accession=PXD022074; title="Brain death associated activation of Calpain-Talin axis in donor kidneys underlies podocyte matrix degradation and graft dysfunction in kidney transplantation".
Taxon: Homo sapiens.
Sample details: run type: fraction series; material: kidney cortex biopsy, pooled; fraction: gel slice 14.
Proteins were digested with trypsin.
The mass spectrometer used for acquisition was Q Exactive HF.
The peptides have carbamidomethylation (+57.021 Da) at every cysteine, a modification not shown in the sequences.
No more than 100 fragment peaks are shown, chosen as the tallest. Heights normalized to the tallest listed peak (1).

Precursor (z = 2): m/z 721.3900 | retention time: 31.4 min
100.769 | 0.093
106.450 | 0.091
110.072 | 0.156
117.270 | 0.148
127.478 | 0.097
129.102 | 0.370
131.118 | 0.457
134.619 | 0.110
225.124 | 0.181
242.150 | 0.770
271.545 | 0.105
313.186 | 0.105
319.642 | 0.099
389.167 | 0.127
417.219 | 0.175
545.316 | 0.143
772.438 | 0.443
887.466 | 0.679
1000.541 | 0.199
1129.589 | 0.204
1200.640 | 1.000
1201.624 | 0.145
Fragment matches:
  225.124 b2-NH3
  242.150 b2
  313.186 b3
  417.219 y3
  545.316 y4
  772.438 y6
  887.466 y7
  1000.541 y8
  1129.589 y9
  1200.640 y10
Proposed sequence: LQAEIDNIKNQR
Confidence: very strong
Alternative assignments: n/a
Molecular formula: C60H104N20O21; Monoisotopic mass: 1440.7685 Da; Matched intensity: 66%; Protein's organism: Homo sapiens; Precursor neutral mass: 1440.765 Da; Order not fixed by the main ion series: L1-Q2, N7-I8, N10-R12